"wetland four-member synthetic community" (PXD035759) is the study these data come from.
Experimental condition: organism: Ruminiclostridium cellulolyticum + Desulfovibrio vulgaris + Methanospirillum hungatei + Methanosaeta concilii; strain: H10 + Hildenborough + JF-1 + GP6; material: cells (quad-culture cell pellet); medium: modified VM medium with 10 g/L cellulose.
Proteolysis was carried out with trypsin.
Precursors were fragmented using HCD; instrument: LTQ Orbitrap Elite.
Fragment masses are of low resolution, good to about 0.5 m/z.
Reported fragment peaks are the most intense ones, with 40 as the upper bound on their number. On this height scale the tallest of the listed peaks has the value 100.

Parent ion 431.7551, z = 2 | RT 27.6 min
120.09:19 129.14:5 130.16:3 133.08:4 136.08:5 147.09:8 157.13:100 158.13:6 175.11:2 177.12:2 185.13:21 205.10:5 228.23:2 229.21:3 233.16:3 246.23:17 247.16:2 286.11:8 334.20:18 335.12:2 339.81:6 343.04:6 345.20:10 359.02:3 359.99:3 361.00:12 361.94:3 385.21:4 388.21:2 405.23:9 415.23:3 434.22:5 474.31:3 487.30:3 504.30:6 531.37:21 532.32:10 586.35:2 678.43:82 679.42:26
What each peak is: y1 +K 147.09, y2 +V 246.23, y3 +V 345.20, y4 +E 474.31, y5 +G 531.37, y6 +F 678.43, y6^2 339.81, b2 +AI 185.13, y1-H2O 129.14, y2-H2O 228.23, a2 157.13, imm F 120.09, y6 M+1 679.42
Peptide call: AIFGEVVK
Confidence: 99%
Modified residues: none
Elemental formula: C41H67N9O11
Calculated monoisotopic mass: 861.4960 Da
Backbone bonds with an ion: 6 of 7
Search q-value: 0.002
Protein: Adenylate kinase (adk, F4BWP7)
Taxon: Methanothrix soehngenii
Order taken from the database: A1-I2